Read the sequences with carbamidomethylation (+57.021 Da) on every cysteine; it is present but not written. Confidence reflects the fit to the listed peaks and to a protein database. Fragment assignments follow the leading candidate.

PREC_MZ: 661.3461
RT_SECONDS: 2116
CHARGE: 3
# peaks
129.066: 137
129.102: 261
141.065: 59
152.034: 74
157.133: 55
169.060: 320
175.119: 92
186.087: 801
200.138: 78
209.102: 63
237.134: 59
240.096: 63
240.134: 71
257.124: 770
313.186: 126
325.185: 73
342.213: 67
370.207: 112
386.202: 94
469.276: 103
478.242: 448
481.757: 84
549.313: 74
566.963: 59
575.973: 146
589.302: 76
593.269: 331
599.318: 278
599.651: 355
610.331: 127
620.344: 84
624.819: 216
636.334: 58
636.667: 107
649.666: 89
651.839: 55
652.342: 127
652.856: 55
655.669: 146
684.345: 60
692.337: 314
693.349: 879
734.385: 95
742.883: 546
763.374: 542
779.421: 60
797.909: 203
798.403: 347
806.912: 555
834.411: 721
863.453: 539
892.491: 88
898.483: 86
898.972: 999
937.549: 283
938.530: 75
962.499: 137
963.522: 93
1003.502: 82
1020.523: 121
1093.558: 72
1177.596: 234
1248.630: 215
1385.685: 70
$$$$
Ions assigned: 175.12 y1; 478.24 y4; 593.27 y5; 692.34 y6; 763.37 y7; 834.41 y8; 962.50 y9; 481.76 y9^2; 1177.60 y12; 589.30 y12^2; 1248.63 y13; 624.82 y13^2; 1385.69 y14; 693.35 y14^2; 742.88 y15^2; 806.91 y16^2; 863.45 y17^2; 575.97 y17^3; 898.97 y18^2; 599.65 y18^3; 186.09 b2; 257.12 b3; 370.21 b4; 734.39 b7; 1020.52 b11; 610.33 b13^2; 684.35 y14-H2O^2; 797.91 y16-H2O^2; 798.40 y16-NH3^2; 169.06 b2-NH3; 240.10 b3-NH3; 342.21 a4; 655.67 p-NH3^3; 129.07 int. AG; 200.14 int. AK; 209.10 int. HA; 237.13 int. VH; 313.19 int. QAL
First choice: GQALQVHAGSAKAAVDAMTR
Est. probability: 99%
Mods: none
Monoisotopic mass: 1981.0163 Da
Mass error: +0.1 ppm
Share of listed intensity explained: 81%
From protein: Peroxisomal 2,4-dienoyl-CoA reductase [(3E)-enoyl-CoA-producing] (DECR2, Q9NUI1)
Protein positions: 171-190
Stretches of unproven order: G1-Q2, G9-A11, A17-T19

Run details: The sample is from Homo sapiens. The proteins were cleaved with trypsin. The technique used to fragment the peptides was HCD.